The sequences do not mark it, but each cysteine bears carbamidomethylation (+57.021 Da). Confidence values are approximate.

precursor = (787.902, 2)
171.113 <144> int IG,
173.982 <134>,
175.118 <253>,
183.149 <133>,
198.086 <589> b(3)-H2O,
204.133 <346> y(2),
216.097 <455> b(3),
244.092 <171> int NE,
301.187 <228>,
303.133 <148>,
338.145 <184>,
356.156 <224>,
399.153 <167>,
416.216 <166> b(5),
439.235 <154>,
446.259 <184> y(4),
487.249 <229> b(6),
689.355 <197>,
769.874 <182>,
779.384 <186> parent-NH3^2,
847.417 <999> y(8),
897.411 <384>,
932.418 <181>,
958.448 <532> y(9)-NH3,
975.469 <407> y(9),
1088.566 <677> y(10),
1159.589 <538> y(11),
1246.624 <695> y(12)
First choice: GSALSALQGTNEEIGK - 0.99
Modifications: none
Share of listed intensity explained: 71%
Bonds covered: 8 of 15
Neutral mass: 1573.789 Da
Residues whose order the peaks leave open: G1-A3, G9-E12, E13-I14, G15-K16

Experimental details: The specimen is from Nicotiana benthamiana. Experimental condition: material: leaf. The protease used was trypsin. Acquisition details: instrument Q Exactive, fragmentation HCD.